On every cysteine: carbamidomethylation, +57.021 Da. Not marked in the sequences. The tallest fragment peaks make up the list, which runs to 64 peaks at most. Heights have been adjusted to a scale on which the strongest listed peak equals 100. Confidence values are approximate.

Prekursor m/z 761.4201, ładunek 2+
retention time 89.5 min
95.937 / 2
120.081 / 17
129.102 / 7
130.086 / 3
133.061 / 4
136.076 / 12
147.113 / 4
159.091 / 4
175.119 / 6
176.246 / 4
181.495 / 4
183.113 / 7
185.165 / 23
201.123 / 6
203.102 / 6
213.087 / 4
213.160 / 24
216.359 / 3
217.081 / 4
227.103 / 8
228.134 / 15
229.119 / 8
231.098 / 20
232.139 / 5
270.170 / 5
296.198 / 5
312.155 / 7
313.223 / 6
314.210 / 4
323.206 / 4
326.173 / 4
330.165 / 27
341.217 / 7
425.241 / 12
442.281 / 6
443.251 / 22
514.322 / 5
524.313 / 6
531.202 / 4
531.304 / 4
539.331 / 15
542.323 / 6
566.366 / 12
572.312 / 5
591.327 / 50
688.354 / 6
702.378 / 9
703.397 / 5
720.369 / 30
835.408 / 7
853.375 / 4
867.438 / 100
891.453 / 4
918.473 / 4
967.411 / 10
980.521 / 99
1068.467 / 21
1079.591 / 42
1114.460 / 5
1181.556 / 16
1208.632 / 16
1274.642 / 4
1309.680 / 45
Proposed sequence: LVTEVLFEPVYGR
Estimated probability: 0.99
Not ruled out: -
PTMs: none; Intensity explained: 74%; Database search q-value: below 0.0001; Observed mass: 1520.826 Da
Ions assigned: y7 (867.438), y8 (980.521), y5 (591.327), y11 (1309.680), y9 (1079.591), y6 (720.369), int VTE (330.165), b2 (213.160), a2 (185.165), b4 (443.251), int TE (231.098), F immonium (120.081), y10 (1208.632), b4-H2O (425.241), Y immonium (136.076), int EV (229.119), int EP (227.103), int VTE-H2O (312.155), int VT-H2O (183.113), b5 (542.323), int VT (201.123), int TE-CO (203.102), b5-H2O (524.313), y1 (175.119), b3-H2O (296.198), y2 (232.139), a5 (514.322), b3 (314.210), int TE-H2O (213.087), int EPV (326.173)

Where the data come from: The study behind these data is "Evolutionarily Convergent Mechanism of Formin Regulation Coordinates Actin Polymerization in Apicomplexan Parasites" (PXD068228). organism=Toxoplasma gondii ME49. Experimental condition: strain: ME49; extract: in-gel tryptic digest. Digestion was done with trypsin. Data were collected on Orbitrap Eclipse.